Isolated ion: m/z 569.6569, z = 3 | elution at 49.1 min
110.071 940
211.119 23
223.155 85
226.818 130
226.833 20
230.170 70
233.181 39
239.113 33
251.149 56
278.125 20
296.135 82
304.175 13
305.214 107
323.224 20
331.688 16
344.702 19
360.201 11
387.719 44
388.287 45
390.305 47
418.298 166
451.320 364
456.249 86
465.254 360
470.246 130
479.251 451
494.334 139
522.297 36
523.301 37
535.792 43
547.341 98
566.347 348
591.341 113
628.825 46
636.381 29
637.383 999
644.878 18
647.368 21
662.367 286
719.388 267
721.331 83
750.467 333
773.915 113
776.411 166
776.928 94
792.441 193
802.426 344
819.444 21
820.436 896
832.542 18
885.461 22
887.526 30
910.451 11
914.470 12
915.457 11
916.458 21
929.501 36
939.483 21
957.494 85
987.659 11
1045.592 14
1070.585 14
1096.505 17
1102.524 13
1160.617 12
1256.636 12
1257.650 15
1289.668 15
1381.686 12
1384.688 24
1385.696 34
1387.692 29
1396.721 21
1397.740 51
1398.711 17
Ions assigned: {"451.320": "y1", "566.347": "y2", "637.383": "y3", "750.467": "y4", "887.526": "y5", "1045.592": "y7", "523.301": "y7++", "1160.617": "y8", "1289.668": "y9", "418.298": "b1", "547.341": "b2", "662.367": "b3", "719.388": "b4", "820.436": "b5", "957.494": "b6", "479.251": "b6++", "1070.585": "b7", "535.792": "b7++", "1256.636": "b9", "628.825": "b9++", "802.426": "b5-H2O", "939.483": "b6-H2O", "470.246": "b6-H2O++", "390.305": "a1", "792.441": "a5", "929.501": "a6", "211.119": "TH-CO internal", "223.155": "HI-CO internal", "239.113": "TH internal", "251.149": "HI internal", "278.125": "GTH-H2O internal", "296.135": "GTH internal", "110.071": "imm(H)", "305.214": "intact tag", "1257.650": "b9 13C"}
Call: [TMTpro]-IEN[Deamidated]GTHIADK[TMTpro] [near certain, 99%]
Modifications: a TMTpro tag on the N-terminus, deamidation on N3 and a TMTpro tag on K10 | Elemental formula: C62[13C]14H125N15[15N]4O24 | Mass error: -0.4 ppm | Intensity explained: 77% | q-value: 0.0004 | Protein match: Chemotaxis protein (Bd0663, Q6MQ24) | Organism: Bdellovibrio bacteriovorus | Neutral mass: 1705.949 Da | Order taken from the database: none

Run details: The proteins were cleaved with trypsin. Instrument for these spectra: Orbitrap Fusion Lumos.